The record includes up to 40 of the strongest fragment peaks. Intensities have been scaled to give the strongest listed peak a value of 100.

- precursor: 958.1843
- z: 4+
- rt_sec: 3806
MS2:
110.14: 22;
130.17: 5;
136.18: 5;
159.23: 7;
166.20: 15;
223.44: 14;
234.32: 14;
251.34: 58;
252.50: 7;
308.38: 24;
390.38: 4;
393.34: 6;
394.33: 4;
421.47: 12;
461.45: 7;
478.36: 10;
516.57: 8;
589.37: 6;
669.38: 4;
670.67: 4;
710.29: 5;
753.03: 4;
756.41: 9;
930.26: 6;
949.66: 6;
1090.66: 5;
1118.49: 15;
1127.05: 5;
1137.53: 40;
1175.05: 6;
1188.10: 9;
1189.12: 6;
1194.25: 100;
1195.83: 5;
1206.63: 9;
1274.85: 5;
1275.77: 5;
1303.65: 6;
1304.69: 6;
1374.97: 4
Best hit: LHGLGPEDEGIYHC[Carbamidomethyl]APSAWVQHADYSWYQAGSAR with an M+1 precursor
Match probability: 50%
Other contenders: LHGLGPEDEGIYHC[Carbamidomethyl]APSAWVQ[Deamidated]HADYSWYQAGSAR 30%
Precursor neutral mass: 3828.708 Da (M+1 peak)
Interpreted peaks, taking the likeliest candidate: 110.14 Imm-H; 136.18 Imm-Y; 159.23 Imm-W; 223.44 a2+; 234.32 b2-NH3+; 251.34 b2+; 308.38 b3+; 390.38 y4+; 393.34 a4+; 421.47 b4+; 461.45 y5+; 478.36 b5+; 589.37 y6+; 710.29 b13++; 756.41 y13++; 1118.49 b11+; 1274.85 y22++; 1303.65 y11+; 1304.69 y11+ 13C; 1374.97 y12+

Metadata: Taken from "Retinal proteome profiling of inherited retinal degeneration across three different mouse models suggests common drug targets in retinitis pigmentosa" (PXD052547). The sample is from Mus musculus. Conditions of this sample: material: retina; genotype: RhoP23H/WT heterozygous; health: retinitis pigmentosa model (autosomal dominant). Protein cleavage by trypsin. Peptides were fragmented with HCD and the spectra were recorded on Orbitrap Fusion Lumos. The fragment scans are low resolution (about ±0.5 m/z).